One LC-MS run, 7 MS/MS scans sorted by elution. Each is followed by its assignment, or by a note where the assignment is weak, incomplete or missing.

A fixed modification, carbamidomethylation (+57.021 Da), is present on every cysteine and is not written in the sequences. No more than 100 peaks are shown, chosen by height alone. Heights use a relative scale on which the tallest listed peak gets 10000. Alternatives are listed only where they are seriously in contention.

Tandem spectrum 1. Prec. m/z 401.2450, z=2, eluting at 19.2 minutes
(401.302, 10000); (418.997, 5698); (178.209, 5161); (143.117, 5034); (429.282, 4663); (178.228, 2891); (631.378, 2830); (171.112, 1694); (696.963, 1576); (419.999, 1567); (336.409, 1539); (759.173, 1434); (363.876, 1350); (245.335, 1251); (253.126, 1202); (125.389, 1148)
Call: AVTTPGKK (prob. 60%)
Assigned peaks:
* 143.117 = a2
* 171.112 = b2
* 429.282 = y4
* 631.378 = y6

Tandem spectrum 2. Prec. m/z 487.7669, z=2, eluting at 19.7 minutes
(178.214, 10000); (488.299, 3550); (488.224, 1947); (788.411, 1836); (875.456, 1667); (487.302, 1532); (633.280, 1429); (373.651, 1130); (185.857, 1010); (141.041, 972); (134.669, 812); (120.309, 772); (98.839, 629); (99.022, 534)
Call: VSGNVEK[+114.0429]K (prob. 65%); VSGNVEKK[+114.0429] (prob. 10%)
Assigned peaks, taking the likeliest candidate:
* 788.411 = y6
* 875.456 = y7

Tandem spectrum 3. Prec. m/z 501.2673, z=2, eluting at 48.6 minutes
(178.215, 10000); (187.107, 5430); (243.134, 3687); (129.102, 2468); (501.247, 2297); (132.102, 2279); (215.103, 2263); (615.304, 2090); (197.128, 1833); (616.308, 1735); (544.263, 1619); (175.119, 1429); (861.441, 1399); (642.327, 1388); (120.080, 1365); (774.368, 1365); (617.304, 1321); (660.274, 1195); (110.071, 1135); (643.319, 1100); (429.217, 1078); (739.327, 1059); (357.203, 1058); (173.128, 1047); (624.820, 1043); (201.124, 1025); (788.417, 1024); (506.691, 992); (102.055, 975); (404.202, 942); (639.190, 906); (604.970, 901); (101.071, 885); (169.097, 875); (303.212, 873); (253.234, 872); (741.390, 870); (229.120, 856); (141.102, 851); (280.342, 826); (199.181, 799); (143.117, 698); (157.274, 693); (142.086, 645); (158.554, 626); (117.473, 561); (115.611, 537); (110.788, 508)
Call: unidentified

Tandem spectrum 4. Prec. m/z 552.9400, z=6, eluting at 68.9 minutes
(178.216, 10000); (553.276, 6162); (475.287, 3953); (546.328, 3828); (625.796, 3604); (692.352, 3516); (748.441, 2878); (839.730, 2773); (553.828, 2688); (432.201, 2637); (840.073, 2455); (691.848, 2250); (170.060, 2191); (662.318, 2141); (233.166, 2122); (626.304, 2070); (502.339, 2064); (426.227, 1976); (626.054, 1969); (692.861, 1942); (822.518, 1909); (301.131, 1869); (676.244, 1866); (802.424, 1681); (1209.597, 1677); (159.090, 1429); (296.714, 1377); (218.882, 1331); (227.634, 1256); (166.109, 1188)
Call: not identified

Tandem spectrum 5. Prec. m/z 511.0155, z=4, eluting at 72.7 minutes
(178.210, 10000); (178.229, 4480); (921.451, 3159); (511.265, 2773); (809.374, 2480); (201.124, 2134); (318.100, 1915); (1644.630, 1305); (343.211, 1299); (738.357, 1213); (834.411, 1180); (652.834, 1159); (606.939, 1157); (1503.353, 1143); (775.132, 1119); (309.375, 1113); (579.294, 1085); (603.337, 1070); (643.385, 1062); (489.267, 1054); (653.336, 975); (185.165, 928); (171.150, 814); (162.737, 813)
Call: unknown

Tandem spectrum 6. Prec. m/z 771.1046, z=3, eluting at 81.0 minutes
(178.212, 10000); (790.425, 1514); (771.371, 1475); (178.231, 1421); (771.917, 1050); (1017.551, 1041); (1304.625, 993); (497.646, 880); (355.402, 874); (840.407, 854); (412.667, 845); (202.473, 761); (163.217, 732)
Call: AKLQPIALSCVLNIGACK[+114.0429]LK (prob. 55%)
Assigned peaks:
* 790.425 = y6
* 1017.551 = y8

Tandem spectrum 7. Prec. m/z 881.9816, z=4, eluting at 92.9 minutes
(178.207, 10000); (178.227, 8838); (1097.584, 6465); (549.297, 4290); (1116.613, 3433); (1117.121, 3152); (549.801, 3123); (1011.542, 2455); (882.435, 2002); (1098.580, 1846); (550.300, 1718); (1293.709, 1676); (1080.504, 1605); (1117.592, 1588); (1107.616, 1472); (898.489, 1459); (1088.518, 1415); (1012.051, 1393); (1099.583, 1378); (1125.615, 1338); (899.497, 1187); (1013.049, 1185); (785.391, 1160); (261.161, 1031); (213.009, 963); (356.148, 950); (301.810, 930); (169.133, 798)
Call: not identified

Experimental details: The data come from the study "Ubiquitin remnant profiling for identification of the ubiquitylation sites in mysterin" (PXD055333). Biological source: Homo sapiens. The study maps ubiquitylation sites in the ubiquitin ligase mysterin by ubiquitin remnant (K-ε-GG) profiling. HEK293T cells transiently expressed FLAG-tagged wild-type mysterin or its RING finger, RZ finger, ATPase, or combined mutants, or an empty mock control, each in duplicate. Digestion protease: trypsin. Run on Orbitrap Fusion Lumos, fragmented with HCD.